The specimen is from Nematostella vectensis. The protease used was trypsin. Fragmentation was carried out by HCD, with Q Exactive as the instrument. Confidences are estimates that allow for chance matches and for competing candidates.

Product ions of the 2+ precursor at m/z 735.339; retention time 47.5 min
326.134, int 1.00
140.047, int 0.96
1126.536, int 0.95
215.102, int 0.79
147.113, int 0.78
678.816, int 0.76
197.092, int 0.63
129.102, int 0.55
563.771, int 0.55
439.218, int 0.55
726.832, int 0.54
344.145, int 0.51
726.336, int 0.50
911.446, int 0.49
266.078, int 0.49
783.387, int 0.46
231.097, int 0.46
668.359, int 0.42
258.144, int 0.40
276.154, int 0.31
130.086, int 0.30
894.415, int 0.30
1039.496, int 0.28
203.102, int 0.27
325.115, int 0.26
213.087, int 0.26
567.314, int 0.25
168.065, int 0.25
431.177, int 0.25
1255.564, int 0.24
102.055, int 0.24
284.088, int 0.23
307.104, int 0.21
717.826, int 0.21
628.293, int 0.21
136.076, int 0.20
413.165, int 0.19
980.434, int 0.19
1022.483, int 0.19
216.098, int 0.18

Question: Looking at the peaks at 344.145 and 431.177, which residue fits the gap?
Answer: Between the peaks lies a gap of 87.032, matching serine (S), for which the residue mass is 87.032.

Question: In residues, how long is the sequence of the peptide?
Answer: Length: 12 residues.

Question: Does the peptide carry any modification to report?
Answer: Yes, this peptide carries acetylation on the N-terminus.

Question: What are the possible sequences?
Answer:
- (+42.01)-ATESQQDTKYEK - 99%

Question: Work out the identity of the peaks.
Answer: y1+ = 147.11 | y2+ = 276.15 | y3+ = 439.22 | y4+ = 567.31 | y5+ = 668.36 | y6+ = 783.39 | y7+ = 911.45 | y8+ = 1039.50 | y9+ = 1126.54 | y9++ = 563.77 | y10++ = 628.29 | y11++ = 678.82 | b2+ = 215.10 | b3+ = 344.15 | b4+ = 431.18 | y1-H2O+ = 129.10 | y1-NH3+ = 130.09 | y2-H2O+ = 258.14 | y7-NH3+ = 894.42 | y8-NH3+ = 1022.48 | b2-H2O+ = 197.09 | b3-H2O+ = 326.13 | b4-H2O+ = 413.17 | precursor-H2O++ = 726.34 | precursor-NH3++ = 726.83 | int. TE-CO = 203.10 | int. TE-H2O = 213.09 | int. SQ = 216.10 | int. TE = 231.10 | imm. E = 102.06 | imm. Y = 136.08

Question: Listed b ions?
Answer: b2, b3 and b4.

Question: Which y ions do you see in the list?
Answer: y1, y2, y3, y4, y5, y6, y7, y8, y9, y10 and y11.

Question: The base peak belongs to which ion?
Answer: Assignment for m/z 326.134: b3-H2O+, i.e. the first 3 residues (ATE), charge 1+ after loss of water.